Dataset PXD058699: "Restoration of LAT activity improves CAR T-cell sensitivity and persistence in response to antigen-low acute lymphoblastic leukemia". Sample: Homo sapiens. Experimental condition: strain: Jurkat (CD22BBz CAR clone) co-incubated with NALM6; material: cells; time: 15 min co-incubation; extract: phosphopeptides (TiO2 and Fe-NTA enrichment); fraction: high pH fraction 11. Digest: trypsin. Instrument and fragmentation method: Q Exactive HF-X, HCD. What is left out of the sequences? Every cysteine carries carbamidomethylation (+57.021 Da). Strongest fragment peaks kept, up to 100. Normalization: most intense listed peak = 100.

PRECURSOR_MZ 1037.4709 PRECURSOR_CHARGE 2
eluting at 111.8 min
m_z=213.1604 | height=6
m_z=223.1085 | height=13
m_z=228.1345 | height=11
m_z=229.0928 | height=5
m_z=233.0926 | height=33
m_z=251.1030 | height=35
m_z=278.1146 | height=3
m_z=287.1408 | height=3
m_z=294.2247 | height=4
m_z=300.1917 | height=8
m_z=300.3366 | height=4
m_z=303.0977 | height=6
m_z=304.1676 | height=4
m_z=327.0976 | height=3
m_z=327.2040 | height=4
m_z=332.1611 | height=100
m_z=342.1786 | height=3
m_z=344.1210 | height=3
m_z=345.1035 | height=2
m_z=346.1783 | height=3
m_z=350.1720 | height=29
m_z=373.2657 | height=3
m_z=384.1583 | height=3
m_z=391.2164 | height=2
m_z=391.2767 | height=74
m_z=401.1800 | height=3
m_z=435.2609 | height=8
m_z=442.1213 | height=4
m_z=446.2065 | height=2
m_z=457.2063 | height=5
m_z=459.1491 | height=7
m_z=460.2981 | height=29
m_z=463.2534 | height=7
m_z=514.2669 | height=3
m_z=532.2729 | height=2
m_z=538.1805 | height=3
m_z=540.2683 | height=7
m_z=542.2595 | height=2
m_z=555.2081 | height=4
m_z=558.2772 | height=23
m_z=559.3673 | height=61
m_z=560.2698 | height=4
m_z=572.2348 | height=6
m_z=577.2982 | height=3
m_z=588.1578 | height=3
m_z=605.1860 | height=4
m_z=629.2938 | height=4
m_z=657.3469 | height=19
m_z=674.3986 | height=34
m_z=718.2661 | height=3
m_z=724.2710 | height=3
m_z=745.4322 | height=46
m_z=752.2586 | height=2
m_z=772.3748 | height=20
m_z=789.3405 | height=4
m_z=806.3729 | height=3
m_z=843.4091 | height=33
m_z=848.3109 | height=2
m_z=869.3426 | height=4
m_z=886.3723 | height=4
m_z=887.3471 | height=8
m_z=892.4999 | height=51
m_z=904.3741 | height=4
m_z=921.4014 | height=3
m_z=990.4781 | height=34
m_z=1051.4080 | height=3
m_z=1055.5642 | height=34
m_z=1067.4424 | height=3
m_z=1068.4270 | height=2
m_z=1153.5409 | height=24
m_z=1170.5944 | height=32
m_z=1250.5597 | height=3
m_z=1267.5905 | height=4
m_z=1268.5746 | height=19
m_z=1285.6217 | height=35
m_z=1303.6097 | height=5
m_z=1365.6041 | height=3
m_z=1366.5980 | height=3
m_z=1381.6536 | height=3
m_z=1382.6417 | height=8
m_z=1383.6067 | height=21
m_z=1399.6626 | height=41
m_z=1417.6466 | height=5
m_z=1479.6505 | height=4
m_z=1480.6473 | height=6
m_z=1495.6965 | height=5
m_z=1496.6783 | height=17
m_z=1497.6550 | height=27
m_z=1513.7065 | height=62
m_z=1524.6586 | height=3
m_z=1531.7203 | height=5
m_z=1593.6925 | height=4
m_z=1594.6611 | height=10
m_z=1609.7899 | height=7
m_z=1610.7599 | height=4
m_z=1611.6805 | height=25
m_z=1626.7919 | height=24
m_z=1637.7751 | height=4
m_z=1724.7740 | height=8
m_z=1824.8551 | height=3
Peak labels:
294.2247 → y2 +LR(+6)
391.2767 → y3 +P
558.2772 → y4 +S(ph)
657.3469 → y5 +V
772.3748 → y6 +D
843.4091 → y7 +A
990.4781 → y8 +F
1153.5409 → y9 +Y
1268.5746 → y10 +D
1383.6067 → y11 +D
1497.6550 → y12 +N
1611.6805 → y13 +N
1724.7740 → y14 +L
251.1030 → b2 +YS
350.1720 → b3 +V
463.2534 → b4 +L
577.2982 → b5 +N
806.3729 → b7 +ND
921.4014 → b8 +D
373.2657 → y3-H2O
460.2981 → y4-H3PO4
540.2683 → y4-H2O
559.3673 → y5-H3PO4
674.3986 → y6-H3PO4
745.4322 → y7-H3PO4
892.4999 → y8-H3PO4
1055.5642 → y9-H3PO4
1170.5944 → y10-H3PO4
1250.5597 → y10-H2O
1285.6217 → y11-H3PO4
1365.6041 → y11-H2O
1399.6626 → y12-H3PO4
1479.6505 → y12-H2O
1513.7065 → y13-H3PO4
1593.6925 → y13-H2O
1594.6611 → y13-NH3
1626.7919 → y14-H3PO4
233.0926 → b2-H2O
332.1611 → b3-H2O
560.2698 → b5-NH3
789.3405 → b7-NH3
904.3741 → b8-NH3
1067.4424 → b9-NH3
223.1085 → a2
435.2609 → a4
213.1604 → int. VL
228.1345 → int. LN
229.0928 → int. NN
300.1917 → int. SVL
327.2040 → int. VLN
342.1786 → int. LNN
344.1210 → int. NND
345.1035 → int. NDD
457.2063 → int. LNND
459.1491 → int. NNDD
1366.5980 → y11-H2O 13C
1480.6473 → y12-H2O 13C
Interpretation: YSVLNNDDYFADVS(ph)PLR(+6) 99%
Modified residues: phosphorylation on S14 and a heavy SILAC label on R17; Formula: C83[13C]6H131N22O33P; Monoisotopic mass: 2072.9188 Da; Bond coverage: 14 of 16; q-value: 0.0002; Species: Homo sapiens; Neutral mass: 2072.927 Da; Residues the ladder does not order: Y1-S2, L16-R17